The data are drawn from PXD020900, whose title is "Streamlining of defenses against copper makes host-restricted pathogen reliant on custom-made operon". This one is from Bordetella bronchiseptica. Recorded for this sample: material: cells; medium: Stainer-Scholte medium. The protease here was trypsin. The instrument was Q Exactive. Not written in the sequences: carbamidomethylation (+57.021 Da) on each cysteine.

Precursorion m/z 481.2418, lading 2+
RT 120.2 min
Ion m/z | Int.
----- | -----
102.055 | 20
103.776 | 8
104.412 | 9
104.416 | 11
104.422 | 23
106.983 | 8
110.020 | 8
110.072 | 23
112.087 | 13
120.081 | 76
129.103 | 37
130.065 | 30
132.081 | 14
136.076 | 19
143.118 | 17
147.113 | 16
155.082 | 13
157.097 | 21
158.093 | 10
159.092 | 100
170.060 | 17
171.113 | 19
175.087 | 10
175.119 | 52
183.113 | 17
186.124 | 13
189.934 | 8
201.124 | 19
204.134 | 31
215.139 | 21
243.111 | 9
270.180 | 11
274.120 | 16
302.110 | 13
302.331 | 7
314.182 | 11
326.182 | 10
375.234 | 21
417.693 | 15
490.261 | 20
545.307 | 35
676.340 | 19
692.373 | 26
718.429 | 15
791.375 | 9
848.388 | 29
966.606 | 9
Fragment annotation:
| m/z | ion |
|---|---|
| 159.092 | W immonium |
| 175.119 | y1 |
| 848.388 | y7 |
| 375.234 | y3 |
| 490.261 | y4 |
| 676.340 | y5 |
| 171.113 | b2 |
| 143.118 | a2 |
| 112.087 | R-NH3 immonium |
| 158.093 | y1-NH3 |
| 791.375 | y6 |
Ranking:
  LGDWDISR (prob. 99%)
Mods: none; Molecular formula: C42H64N12O14; Calculated mass: 960.4665 Da; Precursor mass error: +2.7 ppm; Share of listed intensity explained: 32%; Backbone bonds with an ion: 6 of 7; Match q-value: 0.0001; Source protein: Methionine--tRNA ligase (metG, Q7WP45); Neutral mass: 960.469 Da